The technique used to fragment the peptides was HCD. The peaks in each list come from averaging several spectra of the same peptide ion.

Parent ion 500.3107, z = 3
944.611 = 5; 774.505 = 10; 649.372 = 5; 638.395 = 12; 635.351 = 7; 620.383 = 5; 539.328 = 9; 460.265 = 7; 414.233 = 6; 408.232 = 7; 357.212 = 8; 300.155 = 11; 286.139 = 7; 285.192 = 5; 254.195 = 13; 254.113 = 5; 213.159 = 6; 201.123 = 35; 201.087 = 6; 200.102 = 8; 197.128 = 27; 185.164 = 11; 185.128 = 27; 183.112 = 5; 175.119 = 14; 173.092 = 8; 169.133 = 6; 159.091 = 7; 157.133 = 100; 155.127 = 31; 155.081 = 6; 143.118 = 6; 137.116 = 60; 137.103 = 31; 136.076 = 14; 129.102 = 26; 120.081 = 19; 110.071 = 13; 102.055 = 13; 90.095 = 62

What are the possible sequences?
AIVEAAGLK(+8)VGDIVK(+8)
P(correct): 99%

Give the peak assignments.
102.055	imm(E)
137.116	y1-H2O
155.127	y1
157.133	a2
185.128	b2
200.102	int AAG
254.195	y2
286.139	int GDI
300.155	int VEA
408.232	int K(+8)VGD
539.328	y5
620.383	y6-H2O
638.395	y6
774.505	y7
944.611	y9